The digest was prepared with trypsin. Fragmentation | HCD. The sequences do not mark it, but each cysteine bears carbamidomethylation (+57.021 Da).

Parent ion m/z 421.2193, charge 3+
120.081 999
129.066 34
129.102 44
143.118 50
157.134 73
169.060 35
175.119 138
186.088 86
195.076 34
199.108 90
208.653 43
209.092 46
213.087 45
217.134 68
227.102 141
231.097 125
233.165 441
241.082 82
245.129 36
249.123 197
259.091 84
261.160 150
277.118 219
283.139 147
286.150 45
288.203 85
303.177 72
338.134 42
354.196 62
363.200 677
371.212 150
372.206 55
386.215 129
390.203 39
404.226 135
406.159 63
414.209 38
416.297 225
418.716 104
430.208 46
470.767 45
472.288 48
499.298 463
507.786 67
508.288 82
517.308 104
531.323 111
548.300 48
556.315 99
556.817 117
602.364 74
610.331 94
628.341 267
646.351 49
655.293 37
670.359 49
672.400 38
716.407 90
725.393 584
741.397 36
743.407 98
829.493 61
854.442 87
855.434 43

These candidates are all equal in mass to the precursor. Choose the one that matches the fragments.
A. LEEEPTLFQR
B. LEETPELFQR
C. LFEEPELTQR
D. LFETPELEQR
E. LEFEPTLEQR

Answer: C

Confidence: confident
Fragment matches: imm F (120.081), y1 (175.119), int(EP-CO) (199.108), int(EP-H2O) (209.092), int(EP) (227.102), int(EE-CO) (231.097), a2 (233.165), int(EE-H2O) (241.082), int(FE-CO) (249.123), int(EE) (259.091), b2 (261.160), int(FE) (277.118), y2-NH3 (286.150), y2 (303.177), y6-H2O 2+ (363.200), y6 2+ (372.206), y3-H2O (386.215), b3 (390.203), y3 (404.226), int(FEE) (406.159), y4-H2O (499.298), y4 (517.308), y5-H2O (628.341), y5 (646.351), y6-H2O (725.393), y6 (743.407), y7-H2O (854.442)